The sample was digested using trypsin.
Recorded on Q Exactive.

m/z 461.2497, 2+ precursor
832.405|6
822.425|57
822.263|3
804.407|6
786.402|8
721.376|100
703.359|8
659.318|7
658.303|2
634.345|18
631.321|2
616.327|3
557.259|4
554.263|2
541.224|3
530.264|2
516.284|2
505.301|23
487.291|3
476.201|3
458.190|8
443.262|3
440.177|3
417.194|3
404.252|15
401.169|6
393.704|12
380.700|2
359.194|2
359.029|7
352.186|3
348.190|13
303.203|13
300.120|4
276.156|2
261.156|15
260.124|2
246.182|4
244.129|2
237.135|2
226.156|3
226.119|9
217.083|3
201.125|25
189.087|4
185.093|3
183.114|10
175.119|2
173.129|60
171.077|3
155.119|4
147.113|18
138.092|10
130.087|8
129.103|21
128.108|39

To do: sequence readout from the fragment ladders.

The neutral mass is 920.485 Da for the 2+ precursor at m/z 461.2497.

For the y series, read from the C-terminus and start from water plus a proton (19.018):
y1 147.113: +128.095 = K
y2 246.182: +99.069 = V
y3 303.203: +57.021 = G
y4 404.252: +101.049 = T
y5 505.301: +101.049 = T
y6 634.345: +129.044 = E
y7 721.376: +87.031 = S
y8 822.425: +101.049 = T
What is left from the last y ion to MH+: 99.07 = V

b ions in order from the N-terminus, measured from a proton (1.007):
b2 201.125: +200.118 = a gap that may be L/I + S, or T + V (this step gives no order)
b4 417.194: +216.069 = a gap that may be D + T, or E + S (this step gives no order)

VTSETTGVK is the matched peptide, and its calculated mass is 920.481 Da.

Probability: 0.99
Fragment matches: y7 721.376, a2 173.129, y8 822.425, b2 201.125, y5 505.301, y1-18 129.103, y1 147.113, y6 634.345, y4 404.252, y3 303.203, b2-18 183.114, y7-18 703.359, y1-17 130.087, y8-18 804.407, y2 246.182, TS internal 189.087, TS-18 internal 171.077, SE internal 217.083, y7-18^2 352.186, y6-18 616.327, b4 417.194, y5-18 487.291, b7-18 658.303, TTGV internal 359.194, TTG internal 260.124